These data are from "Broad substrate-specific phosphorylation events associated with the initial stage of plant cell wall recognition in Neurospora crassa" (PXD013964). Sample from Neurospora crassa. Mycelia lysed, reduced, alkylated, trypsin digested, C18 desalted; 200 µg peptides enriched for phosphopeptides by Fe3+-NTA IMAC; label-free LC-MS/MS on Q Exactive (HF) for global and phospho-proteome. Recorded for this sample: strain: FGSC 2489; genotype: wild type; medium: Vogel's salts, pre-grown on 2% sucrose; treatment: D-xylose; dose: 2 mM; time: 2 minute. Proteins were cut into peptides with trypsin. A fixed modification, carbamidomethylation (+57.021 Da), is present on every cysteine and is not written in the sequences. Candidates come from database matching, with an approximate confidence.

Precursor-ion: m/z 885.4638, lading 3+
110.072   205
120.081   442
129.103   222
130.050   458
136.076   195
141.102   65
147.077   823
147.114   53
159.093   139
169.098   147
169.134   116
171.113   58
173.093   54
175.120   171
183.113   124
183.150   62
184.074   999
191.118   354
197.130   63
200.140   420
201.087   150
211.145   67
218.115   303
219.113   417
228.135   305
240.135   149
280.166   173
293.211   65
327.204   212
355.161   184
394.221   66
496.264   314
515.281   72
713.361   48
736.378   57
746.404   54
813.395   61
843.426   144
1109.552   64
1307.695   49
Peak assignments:
m/z 175.12: y(1)
m/z 496.26: y(4)
m/z 746.40: y(6)
m/z 1109.55: y(9)
m/z 1307.70: y(11)
m/z 228.14: b(2)
m/z 327.20: b(3)
m/z 200.14: a(2)
m/z 110.07: Imm-H
m/z 120.08: Imm-F
m/z 136.08: Imm-Y
Possible sequences:
- NLVASTAELLTSFVVAYEHIPSHR (90%)
Modified residues: none | Molecular formula: C120H188N32O36 | Calculated monoisotopic mass: 2653.3864 Da | Precursor mass error: -6.3 ppm | Intensity explained: 30% | Bond coverage: 7 of 23 | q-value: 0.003 | Protein: U3 small nucleolar RNA-associated protein 10 (rbg-5, Q7RZM8) | Protein positions: 1068-1091 | Precursor neutral mass: 2653.370 Da | Residues whose order the peaks leave open: N1-L2, A4-F13, A16-E18, H19-I20, P21-H23